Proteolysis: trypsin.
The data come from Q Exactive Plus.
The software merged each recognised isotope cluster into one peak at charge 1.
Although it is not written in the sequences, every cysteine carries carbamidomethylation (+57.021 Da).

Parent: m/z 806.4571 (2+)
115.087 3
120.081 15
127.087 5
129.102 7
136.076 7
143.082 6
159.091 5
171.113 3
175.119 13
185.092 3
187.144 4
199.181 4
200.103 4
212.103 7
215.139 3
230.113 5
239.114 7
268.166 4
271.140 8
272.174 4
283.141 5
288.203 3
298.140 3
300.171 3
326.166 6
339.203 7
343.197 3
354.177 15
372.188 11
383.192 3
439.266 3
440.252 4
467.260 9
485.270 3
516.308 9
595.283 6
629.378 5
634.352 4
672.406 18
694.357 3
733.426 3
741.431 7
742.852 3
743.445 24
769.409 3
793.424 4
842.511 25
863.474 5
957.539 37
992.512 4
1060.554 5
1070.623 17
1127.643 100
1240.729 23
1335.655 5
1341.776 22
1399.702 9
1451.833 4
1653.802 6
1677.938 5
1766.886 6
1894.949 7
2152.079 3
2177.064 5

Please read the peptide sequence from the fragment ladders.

The precursor ion at m/z 806.4571 carries charge 2+, so its neutral mass is 1610.900 Da.

In the y series, reading runs from the C-terminus and begins at water plus a proton (19.018):
y1 175.119: +156.101 = R
y2 288.203: +113.084 = L/I
y 672.406: +384.203 = an unassigned stretch
y 743.445: +71.039 = A
y 842.511: +99.066 = V
y 957.539: +115.028 = D
y 1070.623: +113.084 = L/I
y 1127.643: +57.020 = G
y 1240.729: +113.086 = L/I
y 1341.776: +101.047 = T
Going from the last y ion to the whole peptide (MH+): 270.13 = a gap, perhaps N + R

The b ions, taken from the N-terminus, build up from a proton (1.007):
b2 143.082: +142.075 = a mass that would fit A + A
b3 271.140: +128.058 = Q
b4 372.188: +101.048 = T
b5 485.270: +113.082 = L/I

Putting the steps together: (142.075 Da)QTLGLDVA(384.203 Da)LR. This is not a full sequence. Read L as L or I.

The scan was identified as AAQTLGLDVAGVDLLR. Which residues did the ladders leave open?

142.075 Da is AA, whose residues add up to 142.074.
384.203 Da is GVDL, whose residues add up to 384.201.
The whole peptide comes to 1610.899 Da, against 1610.900 measured.

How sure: confident
Labelled peaks:
115.087,a2+
143.082,b2+
171.113,internal LG
175.119,y1+
187.144,internal TL-CO
200.103,internal AQ
212.103,internal QT-H2O
215.139,internal TL
230.113,internal QT
271.140,b3+
288.203,y2+
343.197,internal QTL
354.177,b4-H2O+
372.188,b4+
467.260,b5-H2O+
485.270,b5+
672.406,y6+
743.445,y7+
842.511,y8+
957.539,y9+
1070.623,y10+
1127.643,y11+
1240.729,y12+
1341.776,y13+
1451.833,y14-H2O+